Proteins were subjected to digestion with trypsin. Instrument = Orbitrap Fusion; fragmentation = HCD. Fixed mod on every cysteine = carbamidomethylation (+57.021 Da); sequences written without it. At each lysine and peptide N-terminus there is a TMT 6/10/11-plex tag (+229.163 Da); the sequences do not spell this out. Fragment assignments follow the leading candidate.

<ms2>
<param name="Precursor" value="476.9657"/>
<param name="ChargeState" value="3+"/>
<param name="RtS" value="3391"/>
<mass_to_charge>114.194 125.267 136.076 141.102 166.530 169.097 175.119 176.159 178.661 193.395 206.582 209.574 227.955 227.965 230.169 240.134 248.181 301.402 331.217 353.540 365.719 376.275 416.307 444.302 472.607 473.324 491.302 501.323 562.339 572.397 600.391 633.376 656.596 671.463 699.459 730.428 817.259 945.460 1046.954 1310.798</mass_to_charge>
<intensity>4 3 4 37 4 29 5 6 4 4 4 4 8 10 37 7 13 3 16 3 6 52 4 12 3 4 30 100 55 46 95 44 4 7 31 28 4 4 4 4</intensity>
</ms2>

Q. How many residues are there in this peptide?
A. 10 residues.

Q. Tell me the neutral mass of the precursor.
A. A neutral mass of 1427.875 Da follows from (m/z − 1.00728) × 3.

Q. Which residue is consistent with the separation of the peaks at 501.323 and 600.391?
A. Difference 99.068, in line with valine (V) (residue mass 99.068).

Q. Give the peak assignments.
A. 376.275 -> y1 | 491.302 -> y2 | 562.339 -> y3 | 633.376 -> y4 | 730.428 -> y5 | 365.719 -> y5 2+ | 331.217 -> b1 | 444.302 -> b2 | 501.323 -> b3 | 600.391 -> b4 | 699.459 -> b5 | 416.307 -> a2 | 473.324 -> a3 | 572.397 -> a4 | 671.463 -> a5 | 141.102 -> internal PA-CO | 169.097 -> internal PA | 240.134 -> internal PAA | 230.169 -> intact tag

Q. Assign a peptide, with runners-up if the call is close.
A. TLGVVPAADK
Certainty: very strong
Competing matches: none close

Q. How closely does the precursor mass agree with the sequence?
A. Compared with the calculated m/z (476.9657), the error amounts to -0.1 ppm.